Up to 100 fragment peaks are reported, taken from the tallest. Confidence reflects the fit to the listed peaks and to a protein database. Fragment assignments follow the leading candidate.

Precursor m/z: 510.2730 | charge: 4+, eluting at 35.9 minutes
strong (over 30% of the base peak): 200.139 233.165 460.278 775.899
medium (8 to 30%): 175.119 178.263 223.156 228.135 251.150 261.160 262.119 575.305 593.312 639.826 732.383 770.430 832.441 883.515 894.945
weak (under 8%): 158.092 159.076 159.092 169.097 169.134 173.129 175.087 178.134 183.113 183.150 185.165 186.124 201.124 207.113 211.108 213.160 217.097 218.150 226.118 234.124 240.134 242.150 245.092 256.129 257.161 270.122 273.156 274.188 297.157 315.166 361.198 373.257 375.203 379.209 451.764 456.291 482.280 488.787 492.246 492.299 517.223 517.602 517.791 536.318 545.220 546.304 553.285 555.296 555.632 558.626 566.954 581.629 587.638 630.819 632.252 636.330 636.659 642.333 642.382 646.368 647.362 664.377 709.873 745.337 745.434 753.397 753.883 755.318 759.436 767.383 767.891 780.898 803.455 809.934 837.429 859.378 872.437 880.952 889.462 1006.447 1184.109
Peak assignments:
175.119: y1
274.188: y2
373.257: y3
536.318: y4
664.377: y5
460.278: y7++
517.791: y8++
575.305: y9++
639.826: y10++
732.383: y11++
775.899: y12++
517.602: y12+++
832.441: y13++
555.296: y13+++
593.312: y14+++
642.333: y15+++
261.160: b2
375.203: b3
158.092: y1-NH3
257.161: y2-NH3
803.455: y6-NH3
451.764: y7-NH3++
630.819: y10-H2O++
767.383: y12-NH3++
880.952: y14-NH3++
233.165: a2
173.129: internal LS-CO
183.113: internal LS-H2O
200.139: internal NL-CO
201.124: internal LS
228.135: internal NL
234.124: internal FN-CO
262.119: internal FN
273.156: internal SK(cam)
297.157: internal K(cam)E-H2O
315.166: internal K(cam)E
517.223: internal SK(cam)ED
545.220: internal K(cam)EDD
555.632: y13+++ 13C
767.891: y12-NH3++ 13C
Putative peptide: LFNLSK(cam)EDDVRQYVVR (confidence 90%)
Modified residues: carbamidomethylation on K6; Elemental formula: C90H144N26O28; Monoisotopic mass: 2037.0643 Da; Error: -0.7 ppm; Bonds covered: 14 of 15; From protein: Small ribosomal subunit protein eS6 (RPS6, P62753); Protein positions: 144-159; Observed mass: 2037.063 Da; Order not fixed by the main ion series: V10-R11

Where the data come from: Sample organism: Homo sapiens. The sample: strain: HEK293T expressing RUNX1-Clu-Myc; genotype: overexpression of RUNX1-Clu-Myc; treatment: MG132 then Lanatoside C; dose: MG132 5 µM; time: MG132 1 h, then Lanatoside C 6 h. Digestion of the proteins employed trypsin. Recorded with HCD fragmentation (instrument: Orbitrap Fusion Lumos).